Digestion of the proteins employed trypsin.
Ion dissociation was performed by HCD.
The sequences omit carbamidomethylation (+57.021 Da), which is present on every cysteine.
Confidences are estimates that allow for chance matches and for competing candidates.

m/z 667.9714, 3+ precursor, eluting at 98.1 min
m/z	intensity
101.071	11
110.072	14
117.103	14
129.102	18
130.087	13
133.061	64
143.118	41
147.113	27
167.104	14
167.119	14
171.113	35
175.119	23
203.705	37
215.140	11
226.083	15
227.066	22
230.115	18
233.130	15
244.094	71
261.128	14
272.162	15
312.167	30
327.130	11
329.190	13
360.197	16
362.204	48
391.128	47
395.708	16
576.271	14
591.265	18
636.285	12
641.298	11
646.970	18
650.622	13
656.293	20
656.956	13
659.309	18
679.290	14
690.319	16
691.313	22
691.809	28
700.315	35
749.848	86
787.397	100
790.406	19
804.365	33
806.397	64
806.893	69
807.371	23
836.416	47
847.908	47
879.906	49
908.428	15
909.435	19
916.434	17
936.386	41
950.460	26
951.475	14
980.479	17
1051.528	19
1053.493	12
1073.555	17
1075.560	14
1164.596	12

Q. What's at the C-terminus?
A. K (lysine).

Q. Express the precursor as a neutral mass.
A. It comes to 2000.892 Da, via (m/z − 1.00728) × 3.

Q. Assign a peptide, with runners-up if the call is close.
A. DQM(+15.99)LVQW(+31.99)HEPVNDGGTK
Probability correct: 0.90

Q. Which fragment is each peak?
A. y1 (147.113), y4 (362.204), y6 (591.265), y8 (787.397), y9 (916.434), y10 (1053.493), y11++ (636.285), y12++ (700.315), y13++ (749.848), y14++ (806.397), y15++ (879.906), b2 (244.094), b3 (391.128), y1-H2O (129.102), y1-NH3 (130.087), y5-H2O++ (230.115), y12-H2O++ (691.313), y12-NH3++ (691.809), y15-CH4SO++ (847.908), b2-H2O (226.083), b2-NH3 (227.066), b3-CH4SO (327.130), internal-M(+15.99)L-CO (233.130), internal-M(+15.99)L (261.128), internal-M(+15.99)LV (360.197), imm Q (101.071), imm H (110.072), y14++ 13C (806.893)

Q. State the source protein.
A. Titin (TTN, Q8WZ42), residues 25446 to 25462.